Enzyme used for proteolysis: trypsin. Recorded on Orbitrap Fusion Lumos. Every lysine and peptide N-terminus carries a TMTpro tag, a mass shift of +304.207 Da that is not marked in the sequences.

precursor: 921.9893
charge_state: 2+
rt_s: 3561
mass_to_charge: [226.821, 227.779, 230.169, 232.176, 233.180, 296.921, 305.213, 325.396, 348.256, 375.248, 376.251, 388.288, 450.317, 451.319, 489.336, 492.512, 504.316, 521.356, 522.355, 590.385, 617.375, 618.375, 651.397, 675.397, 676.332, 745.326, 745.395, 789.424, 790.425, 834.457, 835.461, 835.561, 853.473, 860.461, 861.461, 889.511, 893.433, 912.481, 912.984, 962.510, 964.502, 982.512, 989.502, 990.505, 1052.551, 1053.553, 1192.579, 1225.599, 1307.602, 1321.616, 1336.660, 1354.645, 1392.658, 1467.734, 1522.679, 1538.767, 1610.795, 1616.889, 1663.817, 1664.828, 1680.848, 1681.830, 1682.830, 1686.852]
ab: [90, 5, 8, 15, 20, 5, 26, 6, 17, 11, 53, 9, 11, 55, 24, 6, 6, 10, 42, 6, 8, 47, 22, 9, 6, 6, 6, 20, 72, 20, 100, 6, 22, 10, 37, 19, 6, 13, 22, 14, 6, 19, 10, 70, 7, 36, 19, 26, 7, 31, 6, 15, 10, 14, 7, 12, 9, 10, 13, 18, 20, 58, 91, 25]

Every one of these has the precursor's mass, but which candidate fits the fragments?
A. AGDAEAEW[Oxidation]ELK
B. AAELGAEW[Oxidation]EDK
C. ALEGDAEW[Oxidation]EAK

Result: C, ALEGDAEW[Oxidation]EAK. b and y ions matched: 4 for A, 4 for B and 19 for C.

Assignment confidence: probable, 90%
Peak assignments:
y4-H2O	835.46
b5	790.43
b7	990.51
y1	451.32
b1	376.25
b3	618.38
y2	522.36
b6	861.46
y6	1053.55
b9	1321.62
y8	1225.60
cleaved tag	305.21
b2	489.34
y4	853.47
precursor-H2O++	912.98
y3	651.40
y5	982.51
b8	1192.58
a1	348.26
y9	1354.65
a7	962.51
y10	1467.73
b10	1392.66
b4	675.40
y5-H2O	964.50
a3	590.39